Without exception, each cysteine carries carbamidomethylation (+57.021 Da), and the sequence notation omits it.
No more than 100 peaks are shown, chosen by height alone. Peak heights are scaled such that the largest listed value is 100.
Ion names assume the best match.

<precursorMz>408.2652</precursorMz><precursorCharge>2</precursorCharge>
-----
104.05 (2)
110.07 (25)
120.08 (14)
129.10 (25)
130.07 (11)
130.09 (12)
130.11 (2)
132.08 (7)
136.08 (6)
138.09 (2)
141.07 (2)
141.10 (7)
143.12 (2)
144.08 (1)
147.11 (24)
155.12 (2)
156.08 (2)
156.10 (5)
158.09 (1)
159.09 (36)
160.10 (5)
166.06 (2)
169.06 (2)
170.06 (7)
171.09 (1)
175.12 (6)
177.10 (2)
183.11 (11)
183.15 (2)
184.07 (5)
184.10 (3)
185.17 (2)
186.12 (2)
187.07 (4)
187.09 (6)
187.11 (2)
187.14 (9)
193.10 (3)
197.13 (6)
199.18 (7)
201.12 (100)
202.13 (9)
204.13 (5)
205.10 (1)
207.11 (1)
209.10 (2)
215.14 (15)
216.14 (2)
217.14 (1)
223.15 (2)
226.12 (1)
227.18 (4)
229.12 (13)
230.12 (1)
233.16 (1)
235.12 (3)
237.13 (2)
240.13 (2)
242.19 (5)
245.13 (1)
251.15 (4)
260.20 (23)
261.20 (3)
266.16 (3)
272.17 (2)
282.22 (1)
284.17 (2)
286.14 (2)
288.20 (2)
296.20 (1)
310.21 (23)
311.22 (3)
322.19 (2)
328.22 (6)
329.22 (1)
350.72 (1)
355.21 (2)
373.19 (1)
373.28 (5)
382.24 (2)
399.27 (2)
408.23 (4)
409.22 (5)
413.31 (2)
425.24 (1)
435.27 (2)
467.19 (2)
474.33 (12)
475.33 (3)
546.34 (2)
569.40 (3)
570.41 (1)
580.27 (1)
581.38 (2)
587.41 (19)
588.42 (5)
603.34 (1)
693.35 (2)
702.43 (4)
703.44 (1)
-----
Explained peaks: y1 147.11; y2 260.20; y3 373.28; y4 474.33; y5 587.41; b2 229.12; y1-H2O 129.10; y1-NH3 130.09; y2-H2O 242.19; b4-H2O 425.24; a2 201.12; internal LLT-H2O 310.21; internal LLT 328.22; y1-H2O isotope 130.11; a2 isotope 202.13; b2 isotope 230.12; y2 isotope 261.20; internal LLT-H2O isotope 311.22; internal LLT isotope 329.22; y4 isotope 475.33; y5 isotope 588.42
Ranked matches:
1. DLLTIIK | high
Mass error: -0.7 ppm
Intensity explained: 48%
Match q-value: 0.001
From protein: Midasin (NCU06468, Q7RYV1)
Position in protein: 929-935
Organism: Neurospora crassa

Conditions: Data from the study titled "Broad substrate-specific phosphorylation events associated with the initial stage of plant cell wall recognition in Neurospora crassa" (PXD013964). Sample organism: Neurospora crassa. The sample: strain: FGSC 2489; genotype: wild type; medium: Vogel's salts, pre-grown on 2% sucrose; treatment: glucomannodextrins; dose: 2 mM; time: 2 minute. Protease used: trypsin. MS instrument: Q Exactive.